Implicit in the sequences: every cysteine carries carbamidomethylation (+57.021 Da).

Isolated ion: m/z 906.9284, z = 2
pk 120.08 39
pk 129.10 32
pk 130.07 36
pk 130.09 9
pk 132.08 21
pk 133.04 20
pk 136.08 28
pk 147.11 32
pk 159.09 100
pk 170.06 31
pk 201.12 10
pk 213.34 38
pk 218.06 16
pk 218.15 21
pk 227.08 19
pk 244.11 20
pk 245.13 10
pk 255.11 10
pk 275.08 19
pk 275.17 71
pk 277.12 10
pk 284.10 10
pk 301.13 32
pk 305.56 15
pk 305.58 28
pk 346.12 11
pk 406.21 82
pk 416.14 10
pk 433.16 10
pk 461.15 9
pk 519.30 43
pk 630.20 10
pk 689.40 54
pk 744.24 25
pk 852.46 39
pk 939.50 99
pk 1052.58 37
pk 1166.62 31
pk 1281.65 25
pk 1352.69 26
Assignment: WGGCADNLSYGLLMGAK (prob. 99%)
Mods: only the fixed ones | Chemical formula: C79H121N21O24S2 | Calculated mass: 1811.8335 Da | Precursor mass error: +4.8 ppm | Bond coverage: 14 of 16 | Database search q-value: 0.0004 | Residues whose order the peaks leave open: W1-G2, G11-L12
Assigned peaks:
129.10	y1-H2O
130.09	y1-NH3
133.04	imm C(cam)
136.08	imm Y
147.11	y1
159.09	imm W
201.12	y2-NH3
218.06	internal GC
218.15	y2
244.11	b2
245.13	internal LM
275.08	internal GGC
275.17	y3
301.13	b3
346.12	internal GGCA
406.21	y4
461.15	internal CADN
519.30	y5
689.40	y7
744.24	b7-NH3
852.46	y8
939.50	y9
1052.58	y10
1166.62	y11
1281.65	y12
1352.69	y13

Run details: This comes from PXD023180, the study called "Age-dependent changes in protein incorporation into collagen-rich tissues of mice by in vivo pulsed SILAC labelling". The sample originates from Mus musculus. Conditions of this sample: treatment: pulsed SILAC heavy lysine diet. Proteolysis was carried out with trypsin. Fragmented by HCD.